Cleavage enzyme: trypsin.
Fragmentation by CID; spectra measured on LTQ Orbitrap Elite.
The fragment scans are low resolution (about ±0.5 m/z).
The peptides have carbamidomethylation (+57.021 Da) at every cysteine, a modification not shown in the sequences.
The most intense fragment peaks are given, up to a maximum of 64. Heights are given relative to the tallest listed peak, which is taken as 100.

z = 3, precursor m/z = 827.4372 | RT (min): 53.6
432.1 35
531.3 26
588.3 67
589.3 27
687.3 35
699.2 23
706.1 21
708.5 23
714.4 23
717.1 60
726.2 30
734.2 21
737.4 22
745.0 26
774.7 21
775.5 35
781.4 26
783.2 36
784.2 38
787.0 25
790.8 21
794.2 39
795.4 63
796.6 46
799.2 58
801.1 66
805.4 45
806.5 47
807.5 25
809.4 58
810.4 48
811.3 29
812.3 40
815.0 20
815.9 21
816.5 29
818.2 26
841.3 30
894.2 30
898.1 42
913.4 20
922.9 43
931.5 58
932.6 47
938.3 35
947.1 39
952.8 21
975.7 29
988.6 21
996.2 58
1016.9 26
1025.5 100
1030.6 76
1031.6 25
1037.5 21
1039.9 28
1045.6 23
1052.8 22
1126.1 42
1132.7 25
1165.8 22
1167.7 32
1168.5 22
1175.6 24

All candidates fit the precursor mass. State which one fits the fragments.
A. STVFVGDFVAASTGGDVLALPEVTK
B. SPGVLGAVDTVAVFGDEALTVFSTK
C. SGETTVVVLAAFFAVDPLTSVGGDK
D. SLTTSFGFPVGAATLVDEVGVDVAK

Best fit: D

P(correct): 99%
Peaks accounted for: y4 432.1, y5 531.3, y6 588.3, y7 687.3, y8 816.5, y9 931.5, y10 1030.6, y18++ 894.2, y19++ 922.9, y20++ 996.2, y21++ 1039.9, b8 841.3, b9 938.3, b10 1037.5, b15++ 726.2, b16++ 775.5, b19++ 947.1, b20++ 975.7, b21++ 1025.5, b24++ 1167.7, b15-H2O++ 717.1, y9-H2O or y19-H2O++ 913.4, y6 iso1 589.3, y10 iso1 1031.6